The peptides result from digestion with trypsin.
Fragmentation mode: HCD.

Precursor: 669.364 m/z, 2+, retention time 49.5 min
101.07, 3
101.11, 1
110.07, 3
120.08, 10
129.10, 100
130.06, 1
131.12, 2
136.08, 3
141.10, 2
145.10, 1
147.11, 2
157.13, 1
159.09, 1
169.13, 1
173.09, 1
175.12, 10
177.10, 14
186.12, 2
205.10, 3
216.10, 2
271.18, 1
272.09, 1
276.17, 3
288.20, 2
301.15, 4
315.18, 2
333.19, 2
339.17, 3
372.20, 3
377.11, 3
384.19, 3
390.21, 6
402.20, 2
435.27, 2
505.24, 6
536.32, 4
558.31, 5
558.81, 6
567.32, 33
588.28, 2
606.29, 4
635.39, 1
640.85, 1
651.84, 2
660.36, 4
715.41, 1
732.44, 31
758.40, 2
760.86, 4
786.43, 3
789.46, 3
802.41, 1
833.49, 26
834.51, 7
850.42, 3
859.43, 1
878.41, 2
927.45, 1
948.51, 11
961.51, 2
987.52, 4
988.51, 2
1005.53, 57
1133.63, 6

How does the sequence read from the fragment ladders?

The precursor m/z of 669.364 at charge 2+ translates to a neutral mass of 1336.713 Da.

y series, C-terminal residue first, counted from water plus a proton (19.018):
y1 175.12: +156.10 = R
y2 288.20: +113.08 = L/I
y3 435.27: +147.07 = F
y4 536.32: +101.05 = T
y5 635.39: +99.07 = V
y6 732.44: +97.05 = P
y7 833.49: +101.05 = T
y8 948.51: +115.02 = D
y9 1005.53: +57.02 = G
y10 1133.63: +128.10 = K
MH+ - last y ion: 204.09 = a gap that fits F + G (order open)

Series: b; read from: N-terminus; start: a proton (1.007):
b2 205.10: +204.09 = a gap that fits F + G (order open)
b3 333.19: +128.09 = K
b4 390.21: +57.02 = G
b5 505.24: +115.03 = D
b6 606.29: +101.05 = T
b8 802.41: +196.12 = a gap that fits P + V (order open)

What the steps support is [204.09]KGDTPVTFLR; they leave the rest open. L is written for L/I.

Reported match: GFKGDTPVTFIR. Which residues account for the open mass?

Gap 204.09 -> GF (204.090)
Its calculated mass is 1336.714 Da, and the precursor gives 1336.713.

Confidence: 0.99
Labelled peaks: imm. K (101.11); imm. F (120.08); y1 (175.12); a2 (177.10); int. KG (186.12); b2 (205.10); y2-NH3 (271.18); int. FK (276.17); y2 (288.20); int. KGD (301.15); b3-H2O (315.18); b3 (333.19); b4-H2O (372.20); b4 (390.21); int. KGDT (402.20); y3 (435.27); b5 (505.24); y4 (536.32); y10-H2O^2+ (558.31); y10-NH3^2+ (558.81); y10^2+ (567.32); b6-H2O (588.28); b6 (606.29); y5 (635.39); y11^2+ (640.85); parent-H2O^2+ (660.36); y6-NH3 (715.41); y6 (732.44); b8 (802.41); y7 (833.49); y8 (948.51); y9-H2O (987.52); y9-NH3 (988.51); y9 (1005.53); y10 (1133.63)